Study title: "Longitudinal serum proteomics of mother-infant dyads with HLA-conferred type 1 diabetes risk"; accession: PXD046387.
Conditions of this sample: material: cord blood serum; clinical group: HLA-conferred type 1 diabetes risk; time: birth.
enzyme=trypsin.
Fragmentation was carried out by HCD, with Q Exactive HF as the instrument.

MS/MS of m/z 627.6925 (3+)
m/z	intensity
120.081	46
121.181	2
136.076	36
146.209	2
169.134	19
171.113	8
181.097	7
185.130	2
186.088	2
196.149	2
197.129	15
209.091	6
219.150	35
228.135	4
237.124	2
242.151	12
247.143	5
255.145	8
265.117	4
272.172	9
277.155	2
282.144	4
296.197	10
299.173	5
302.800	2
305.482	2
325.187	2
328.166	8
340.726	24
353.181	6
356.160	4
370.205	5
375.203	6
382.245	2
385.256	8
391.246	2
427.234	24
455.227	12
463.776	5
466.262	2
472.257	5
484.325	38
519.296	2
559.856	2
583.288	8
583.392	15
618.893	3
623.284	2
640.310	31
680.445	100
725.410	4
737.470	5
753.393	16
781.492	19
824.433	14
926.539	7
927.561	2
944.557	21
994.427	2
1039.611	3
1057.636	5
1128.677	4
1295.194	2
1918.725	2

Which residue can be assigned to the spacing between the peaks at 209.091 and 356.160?
A difference of 147.069 is observed; it matches phenylalanine (F), residue mass 147.068.

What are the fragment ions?
ion	m/z
y2	272.17
y3	385.26
y4	484.33
y5	583.39
y6	680.45
y6++	340.73
y7	781.49
y7++	391.25
y8	944.56
y9	1057.64
y10	1128.68
b2	209.09
b3	356.16
b4	455.23
b5	583.29
b6	640.31
b7	753.39
b8	824.43
y2-NH3	255.15
y7-H2O++	382.25
y8-H2O	926.54
y8-H2O++	463.78
b6-NH3	623.28
a2	181.10
a3	328.17
a4	427.23
internal PV-CO	169.13
internal GL	171.11
internal LA	185.13
internal QG	186.09
internal PV	197.13
internal FV-CO	219.15
internal VQ	228.14
internal YT-CO	237.12
internal GLA	242.15
internal FV	247.14
internal YT	265.12
internal LY	277.16
internal PVV	296.20
internal QGL	299.17
internal FVQ	375.20
internal PFVQ	472.26
imm(F)	120.08
imm(Y)	136.08

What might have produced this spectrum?
[Gln->pyro-Glu]-QPFVQGLALYTPVVLPR (confidence 0.99)

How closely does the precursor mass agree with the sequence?
Compared with the calculated m/z (627.6926), the error amounts to -0.2 ppm.